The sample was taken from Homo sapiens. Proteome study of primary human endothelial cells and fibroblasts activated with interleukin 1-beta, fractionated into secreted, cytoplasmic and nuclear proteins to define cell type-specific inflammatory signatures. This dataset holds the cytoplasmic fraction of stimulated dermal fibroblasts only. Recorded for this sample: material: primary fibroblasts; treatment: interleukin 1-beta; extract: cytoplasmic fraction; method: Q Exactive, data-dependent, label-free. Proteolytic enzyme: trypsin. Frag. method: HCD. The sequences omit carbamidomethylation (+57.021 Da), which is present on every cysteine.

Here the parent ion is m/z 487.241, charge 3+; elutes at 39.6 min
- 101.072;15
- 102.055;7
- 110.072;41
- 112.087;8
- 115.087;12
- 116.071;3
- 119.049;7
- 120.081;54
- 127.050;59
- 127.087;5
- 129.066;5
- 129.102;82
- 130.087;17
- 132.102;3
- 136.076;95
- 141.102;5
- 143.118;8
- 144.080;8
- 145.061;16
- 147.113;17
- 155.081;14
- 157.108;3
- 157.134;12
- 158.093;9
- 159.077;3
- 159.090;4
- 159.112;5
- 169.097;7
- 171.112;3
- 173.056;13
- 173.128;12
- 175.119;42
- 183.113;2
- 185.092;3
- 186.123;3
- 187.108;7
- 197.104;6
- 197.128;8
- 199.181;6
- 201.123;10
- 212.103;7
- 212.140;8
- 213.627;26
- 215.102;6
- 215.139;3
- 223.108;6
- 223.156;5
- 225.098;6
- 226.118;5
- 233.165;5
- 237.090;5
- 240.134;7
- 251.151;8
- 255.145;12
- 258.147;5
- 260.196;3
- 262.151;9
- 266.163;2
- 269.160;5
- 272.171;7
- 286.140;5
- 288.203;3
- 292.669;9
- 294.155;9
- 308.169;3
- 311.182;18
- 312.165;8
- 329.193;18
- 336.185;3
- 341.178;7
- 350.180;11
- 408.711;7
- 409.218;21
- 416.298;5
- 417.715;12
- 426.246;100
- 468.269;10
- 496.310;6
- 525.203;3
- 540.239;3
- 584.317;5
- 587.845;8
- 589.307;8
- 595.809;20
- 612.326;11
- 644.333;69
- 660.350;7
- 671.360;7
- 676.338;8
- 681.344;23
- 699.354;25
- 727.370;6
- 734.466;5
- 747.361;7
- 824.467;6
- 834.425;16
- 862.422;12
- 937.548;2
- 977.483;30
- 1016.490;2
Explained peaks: y1 (175.119); y2 (272.171); y3 (329.193); y4 (426.246); y4 2+ (213.627); y5 (589.307); y6 (676.338); y9 (977.483); y11 2+ (595.809); y12 2+ (644.333); b2 (173.056); y1-H2O (157.108); y1-NH3 (158.093); y2-NH3 (255.145); y3-H2O (311.182); y3-NH3 (312.165); y4-NH3 (409.218); y8-H2O (862.422); a2 (145.061); PG-CO internal (127.087); PG internal (155.081); PGRPGF internal (612.326); imm. R-NH3 (112.087); imm. F (120.081); imm. Y (136.076)
Leading candidate: GDPGRPGFSYPGPR - very high, 99%
Modifications: none | Elemental formula: C65H94N20O19 | Cleavages seen: 9 of 13 | Source protein: Collagen alpha-2(VI) chain (COL6A2, P12110) | Organism: Homo sapiens | Residues the ladder does not order: G1-D2, G4-R5, P6-F8